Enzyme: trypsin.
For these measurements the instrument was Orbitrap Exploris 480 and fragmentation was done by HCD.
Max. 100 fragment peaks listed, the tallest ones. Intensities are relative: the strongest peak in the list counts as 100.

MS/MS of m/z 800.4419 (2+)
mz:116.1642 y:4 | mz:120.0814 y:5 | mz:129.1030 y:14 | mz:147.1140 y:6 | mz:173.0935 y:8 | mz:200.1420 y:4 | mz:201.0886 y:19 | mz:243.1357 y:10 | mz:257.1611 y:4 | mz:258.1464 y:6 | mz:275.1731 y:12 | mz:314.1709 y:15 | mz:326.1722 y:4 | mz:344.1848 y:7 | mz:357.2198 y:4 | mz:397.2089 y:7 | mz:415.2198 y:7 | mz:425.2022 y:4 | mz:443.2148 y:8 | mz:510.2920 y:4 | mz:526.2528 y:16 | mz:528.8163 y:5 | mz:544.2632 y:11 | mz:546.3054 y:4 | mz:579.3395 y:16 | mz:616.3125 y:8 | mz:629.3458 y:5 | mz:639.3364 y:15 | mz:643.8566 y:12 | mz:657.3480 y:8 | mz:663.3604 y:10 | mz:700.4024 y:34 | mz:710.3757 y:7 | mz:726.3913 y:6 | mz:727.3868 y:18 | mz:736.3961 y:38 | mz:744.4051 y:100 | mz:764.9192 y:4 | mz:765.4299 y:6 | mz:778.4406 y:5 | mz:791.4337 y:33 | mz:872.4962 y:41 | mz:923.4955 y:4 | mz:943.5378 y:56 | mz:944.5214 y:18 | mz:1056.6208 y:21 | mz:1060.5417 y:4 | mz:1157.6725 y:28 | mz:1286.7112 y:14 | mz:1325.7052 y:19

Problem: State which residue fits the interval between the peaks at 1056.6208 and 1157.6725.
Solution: The spacing comes out at 101.0517. That corresponds to threonine (T), residue mass 101.0477.

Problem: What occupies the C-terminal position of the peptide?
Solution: Lysine, symbol K.

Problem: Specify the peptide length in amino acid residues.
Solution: 14 residues.

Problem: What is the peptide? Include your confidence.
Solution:
  AELETLAKPTRDQK	99%

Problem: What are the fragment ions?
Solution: 744.4051 (y6), 943.5378 (y8), 872.4962 (y7), 700.4024 (y12++), 791.4337 (p-H2O++), 1157.6725 (y10), 1056.6208 (y9), 201.0886 (b2), 1325.7052 (b12), 727.3868 (b13++), 526.2528 (b5-H2O), 579.3395 (y10++), 639.3364 (b6-H2O), 314.1709 (b3), 1286.7112 (y11), 129.1030 (y1-H2O), 275.1731 (y2), 643.8566 (y11++), 544.2632 (b5), 663.3604 (b12++), 243.1357 (internal-EL), 443.2148 (b4), 657.3480 (b6), 173.0935 (a2), 344.1848 (internal-LET), 710.3757 (b7-H2O), 415.2198 (a4), 258.1464 (y2-NH3), 726.3913 (y6-H2O), 147.1140 (y1), 629.3458 (y5-H2O), 528.8163 (y9++), 326.1722 (internal-LET-H2O), 546.3054 (y4), 764.9192 (y13++), 200.1420 (internal-AK), 257.1611 (y2-H2O), 425.2022 (b4-H2O)

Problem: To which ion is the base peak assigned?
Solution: m/z 744.4051 = y6; the last 6 residues (PTRDQK), charge 1+.